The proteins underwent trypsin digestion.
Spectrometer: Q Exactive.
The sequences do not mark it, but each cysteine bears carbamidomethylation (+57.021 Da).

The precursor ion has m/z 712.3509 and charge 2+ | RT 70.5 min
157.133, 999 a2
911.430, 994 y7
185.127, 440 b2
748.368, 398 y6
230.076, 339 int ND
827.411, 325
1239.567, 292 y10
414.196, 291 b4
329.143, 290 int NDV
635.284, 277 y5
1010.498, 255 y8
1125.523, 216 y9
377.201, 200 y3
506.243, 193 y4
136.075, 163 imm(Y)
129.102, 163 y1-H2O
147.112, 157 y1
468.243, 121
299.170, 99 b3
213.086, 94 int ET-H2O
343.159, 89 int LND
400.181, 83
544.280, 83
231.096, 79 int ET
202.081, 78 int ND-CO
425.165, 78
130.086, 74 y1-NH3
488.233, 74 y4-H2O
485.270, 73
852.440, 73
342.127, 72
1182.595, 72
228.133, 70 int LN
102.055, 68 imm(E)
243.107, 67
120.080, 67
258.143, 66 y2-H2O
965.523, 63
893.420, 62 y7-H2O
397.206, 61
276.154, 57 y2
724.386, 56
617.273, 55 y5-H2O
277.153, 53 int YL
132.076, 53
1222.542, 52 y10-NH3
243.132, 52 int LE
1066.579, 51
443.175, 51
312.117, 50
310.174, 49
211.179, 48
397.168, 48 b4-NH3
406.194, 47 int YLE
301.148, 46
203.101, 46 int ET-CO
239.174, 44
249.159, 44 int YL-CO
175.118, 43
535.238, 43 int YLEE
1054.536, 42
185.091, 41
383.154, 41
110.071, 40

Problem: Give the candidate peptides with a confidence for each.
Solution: {"ALNDVYLEETEK": "high"}
Likely also present: NQGANIPWPASNR [z=2] - y1 175.118, b2 243.107, y5 544.280, y7 827.411, y9 1054.536, y11 1182.595